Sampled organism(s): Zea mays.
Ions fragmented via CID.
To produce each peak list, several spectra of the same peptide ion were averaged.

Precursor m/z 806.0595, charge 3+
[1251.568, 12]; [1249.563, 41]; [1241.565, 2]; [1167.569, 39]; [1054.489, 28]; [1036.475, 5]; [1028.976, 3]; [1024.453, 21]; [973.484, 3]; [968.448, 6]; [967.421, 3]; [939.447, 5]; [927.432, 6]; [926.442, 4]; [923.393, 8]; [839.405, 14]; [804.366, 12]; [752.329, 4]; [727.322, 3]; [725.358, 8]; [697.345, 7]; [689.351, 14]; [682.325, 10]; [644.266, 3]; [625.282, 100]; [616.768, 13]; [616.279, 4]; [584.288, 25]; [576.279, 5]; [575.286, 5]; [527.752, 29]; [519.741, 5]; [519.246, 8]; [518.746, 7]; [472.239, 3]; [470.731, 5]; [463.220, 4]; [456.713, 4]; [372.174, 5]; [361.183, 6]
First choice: AANAHNFISQLPQGYDTQVGER (0.90)
Mods: none; Formula: C104H158N32O35; Monoisotopic mass: 2415.1567 Da; Share of listed intensity explained: 80%; Backbone bonds with an ion: 9 of 21; Stretches of unproven order: A1-I8, P12-Q13, T17-V19, G20-R22
Marked peaks: 361.183 = y3; 518.746 = b10-H2O++; 519.246 = b10-NH3++; 519.741 = b10-NH3++ isotope; 527.752 = b10++; 575.286 = b11-H2O++; 584.288 = b11++; 616.279 = y11-H2O++; 616.768 = y11-NH3++; 625.282 = y11++; 689.351 = y6; 725.358 = b14++; 804.366 = y7; 839.405 = b8; 926.442 = b9; 967.421 = y8; 1024.453 = y9; 1036.475 = b10-H2O; 1054.489 = b10; 1167.569 = b11; 1249.563 = y11